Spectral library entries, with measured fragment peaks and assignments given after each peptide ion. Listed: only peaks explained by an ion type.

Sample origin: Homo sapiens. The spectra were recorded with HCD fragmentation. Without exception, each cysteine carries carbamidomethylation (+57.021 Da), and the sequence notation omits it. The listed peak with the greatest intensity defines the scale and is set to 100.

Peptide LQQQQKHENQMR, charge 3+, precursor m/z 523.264
101.072 ... 12.2 imm. Q
110.072 ... 16.8 imm. H
175.119 ... 18.8 y1
225.124 ... 16.5 b2-17
242.149 ... 29.5 b2
257.124 ... 9.1 QQ internal
407.686 ... 12.7 y6(2+)
485.571 ... 12.5 y11(3+)
517.589 ... 9.8 p-17(3+)
526.758 ... 8.2 y8-18(2+)
527.252 ... 8.2 y8-17(2+)
548.263 ... 17.3 y4
590.786 ... 14.2 y9-18(2+)
591.279 ... 23.4 y9-17(2+)
599.795 ... 10.6 y9(2+)
654.816 ... 38.3 y10-18(2+)
655.309 ... 100.0 y10-17(2+)
663.821 ... 46.1 y10(2+)
677.305 ... 34.3 y5
718.848 ... 11.8 y11-18(2+)
719.337 ... 55.5 y11-17(2+)
727.849 ... 18.6 y11(2+)
814.364 ... 37.4 y6
942.453 ... 12.0 y7
Estimated confidence: very high, 99%

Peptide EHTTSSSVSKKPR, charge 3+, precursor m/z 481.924
110.072 ... 13.2 imm. H
175.120 ... 6.1 y1
216.135 ... 6.2 SK internal
239.113 ... 6.2 a2
249.098 ... 31.4 b2-18
267.109 ... 38.0 b2
272.171 ... 14.1 y2
308.201 ... 13.7 y5(2+)
350.146 ... 10.0 b3-18
357.734 ... 5.3 y6(2+)
400.267 ... 18.9 y3
401.251 ... 5.8 y7(2+)
438.909 ... 21.0 y12(3+)
444.769 ... 8.0 y8(2+)
475.920 ... 100.0 p-18(3+)
488.283 ... 17.8 y9(2+)
528.362 ... 15.4 y4
538.808 ... 32.4 y10(2+)
580.325 ... 11.1 y11-18(2+)
589.330 ... 72.3 y11(2+)
615.393 ... 48.4 y5
712.291 ... 8.6 b7-18
714.463 ... 6.4 y6
730.300 ... 5.8 b7
801.501 ... 5.4 y7
888.525 ... 6.1 y8
975.558 ... 8.7 y9
Estimated confidence: very high, 99%